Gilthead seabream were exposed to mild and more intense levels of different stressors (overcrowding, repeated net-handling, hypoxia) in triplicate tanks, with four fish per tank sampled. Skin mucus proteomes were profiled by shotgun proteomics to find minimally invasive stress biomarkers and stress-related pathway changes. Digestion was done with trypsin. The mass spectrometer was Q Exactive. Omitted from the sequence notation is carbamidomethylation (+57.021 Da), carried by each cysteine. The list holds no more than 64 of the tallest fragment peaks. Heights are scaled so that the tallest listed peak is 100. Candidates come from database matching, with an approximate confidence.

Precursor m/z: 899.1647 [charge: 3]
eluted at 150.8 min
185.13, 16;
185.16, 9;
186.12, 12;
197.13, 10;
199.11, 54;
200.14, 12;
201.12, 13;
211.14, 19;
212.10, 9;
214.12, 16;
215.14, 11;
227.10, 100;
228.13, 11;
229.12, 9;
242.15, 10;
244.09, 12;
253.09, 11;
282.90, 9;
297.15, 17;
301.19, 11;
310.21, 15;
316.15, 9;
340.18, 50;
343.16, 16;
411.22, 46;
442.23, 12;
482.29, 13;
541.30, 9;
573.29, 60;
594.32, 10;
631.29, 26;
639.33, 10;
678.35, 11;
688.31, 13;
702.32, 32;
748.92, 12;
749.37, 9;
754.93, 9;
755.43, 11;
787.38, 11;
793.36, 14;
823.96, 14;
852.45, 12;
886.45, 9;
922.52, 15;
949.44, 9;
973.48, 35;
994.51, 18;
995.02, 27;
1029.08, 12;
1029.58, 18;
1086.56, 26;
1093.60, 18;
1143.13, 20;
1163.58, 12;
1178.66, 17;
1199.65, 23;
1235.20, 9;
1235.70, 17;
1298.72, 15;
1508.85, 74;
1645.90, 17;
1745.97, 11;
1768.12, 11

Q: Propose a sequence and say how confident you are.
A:
1) PELAVENVVVHPLVLLSVVDHFNR | fairly high, 90%

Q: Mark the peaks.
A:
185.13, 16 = int(LA);
185.16, 9 = unassigned;
186.12, 12 = int(NV-CO);
197.13, 10 = unassigned;
199.11, 54 = a2;
200.14, 12 = unassigned;
201.12, 13 = int(LS);
211.14, 19 = int(PL);
212.10, 9 = unassigned;
214.12, 16 = int(NV);
215.14, 11 = unassigned;
227.10, 100 = b2;
228.13, 11 = unassigned;
229.12, 9 = int(VE);
242.15, 10 = unassigned;
244.09, 12 = int(EN);
253.09, 11 = int(DH);
282.90, 9 = unassigned;
297.15, 17 = unassigned;
301.19, 11 = unassigned;
310.21, 15 = int(PLV);
316.15, 9 = unassigned;
340.18, 50 = b3;
343.16, 16 = int(VEN);
411.22, 46 = b4;
442.23, 12 = int(VENV);
482.29, 13 = unassigned;
541.30, 9 = unassigned;
573.29, 60 = y4;
594.32, 10 = b11++;
631.29, 26 = unassigned;
639.33, 10 = b6;
678.35, 11 = unassigned;
688.31, 13 = y5;
702.32, 32 = unassigned;
748.92, 12 = b14++;
749.37, 9 = unassigned;
754.93, 9 = y13++;
755.43, 11 = y13++ 13C;
787.38, 11 = y6;
793.36, 14 = unassigned;
823.96, 14 = unassigned;
852.45, 12 = b8;
886.45, 9 = y7;
922.52, 15 = y16++;
949.44, 9 = unassigned;
973.48, 35 = y8;
994.51, 18 = unassigned;
995.02, 27 = unassigned;
1029.08, 12 = y18++;
1029.58, 18 = y18++ 13C;
1086.56, 26 = y9;
1093.60, 18 = y19++;
1143.13, 20 = y20++;
1163.58, 12 = unassigned;
1178.66, 17 = y21++;
1199.65, 23 = y10;
1235.20, 9 = y22++;
1235.70, 17 = y22++ 13C;
1298.72, 15 = y11;
1508.85, 74 = y13;
1645.90, 17 = y14;
1745.97, 11 = unassigned;
1768.12, 11 = unassigned

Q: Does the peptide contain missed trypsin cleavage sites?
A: Zero.